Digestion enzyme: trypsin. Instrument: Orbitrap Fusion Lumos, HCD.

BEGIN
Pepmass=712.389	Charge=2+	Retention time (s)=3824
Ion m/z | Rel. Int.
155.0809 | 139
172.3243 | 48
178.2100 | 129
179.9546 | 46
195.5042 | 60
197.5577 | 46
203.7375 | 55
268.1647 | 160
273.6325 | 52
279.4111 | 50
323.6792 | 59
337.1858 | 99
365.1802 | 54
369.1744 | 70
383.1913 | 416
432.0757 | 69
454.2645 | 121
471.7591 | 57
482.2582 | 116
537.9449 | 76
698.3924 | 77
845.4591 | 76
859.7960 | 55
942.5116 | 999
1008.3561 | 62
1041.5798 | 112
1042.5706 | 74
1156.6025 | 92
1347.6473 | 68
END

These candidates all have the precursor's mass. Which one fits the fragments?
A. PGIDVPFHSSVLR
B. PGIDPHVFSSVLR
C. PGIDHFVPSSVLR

A, PGIDVPFHSSVLR.

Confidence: high
Identified fragments: 698.3924 -> y6, 845.4591 -> y7, 942.5116 -> y8, 471.7591 -> y8++, 1041.5798 -> y9, 1156.6025 -> y10, 155.0809 -> b2, 268.1647 -> b3, 383.1913 -> b4, 482.2582 -> b5, 365.1802 -> b4-H2O, 454.2645 -> a5